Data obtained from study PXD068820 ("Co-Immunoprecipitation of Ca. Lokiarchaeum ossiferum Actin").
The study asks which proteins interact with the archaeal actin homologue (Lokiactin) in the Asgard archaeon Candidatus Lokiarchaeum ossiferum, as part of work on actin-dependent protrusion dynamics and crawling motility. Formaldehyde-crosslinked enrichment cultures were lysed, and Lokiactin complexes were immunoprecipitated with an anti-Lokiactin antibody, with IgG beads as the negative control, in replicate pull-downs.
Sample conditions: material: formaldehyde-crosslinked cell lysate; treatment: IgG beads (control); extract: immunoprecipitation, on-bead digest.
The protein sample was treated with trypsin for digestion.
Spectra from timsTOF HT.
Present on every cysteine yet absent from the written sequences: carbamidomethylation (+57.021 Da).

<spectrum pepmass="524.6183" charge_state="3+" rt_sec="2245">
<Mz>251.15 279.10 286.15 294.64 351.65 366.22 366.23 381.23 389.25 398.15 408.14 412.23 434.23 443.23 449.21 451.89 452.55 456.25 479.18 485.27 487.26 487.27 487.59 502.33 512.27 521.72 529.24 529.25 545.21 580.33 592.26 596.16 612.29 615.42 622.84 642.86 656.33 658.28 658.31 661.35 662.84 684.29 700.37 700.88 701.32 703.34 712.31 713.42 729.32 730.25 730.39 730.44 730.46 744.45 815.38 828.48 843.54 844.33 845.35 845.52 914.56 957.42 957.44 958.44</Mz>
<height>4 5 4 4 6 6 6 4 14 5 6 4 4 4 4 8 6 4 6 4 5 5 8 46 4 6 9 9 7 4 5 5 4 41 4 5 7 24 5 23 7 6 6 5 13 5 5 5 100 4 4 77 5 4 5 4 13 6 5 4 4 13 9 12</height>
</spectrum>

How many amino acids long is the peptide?
Residue count: 13.

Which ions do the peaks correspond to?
{"b2": 251.15, "y3": 389.25, "YDE internal": 408.14, "YDEA internal": 479.18, "y4": 502.33, "b4": 529.24, "y5": 615.42, "b5": 658.28, "y11²⁺": 661.35, "a6": 701.32, "y6-NH3": 713.42, "b6": 729.32, "y6": 730.44, "y7": 843.54, "y8": 914.56, "b8": 957.44}

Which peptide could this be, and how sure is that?
1. IHYDEAIDIINKK - secure

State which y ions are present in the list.
y3, y4, y5, y6, y7, y8 and y11.

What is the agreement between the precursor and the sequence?
Since the calculated m/z is 524.6191, the error works out to -1.5 ppm.

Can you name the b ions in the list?
b2, b4, b5, b6 and b8.

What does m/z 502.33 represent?
m/z 502.33, ion y4, the last 4 residues (INKK), charge 1+.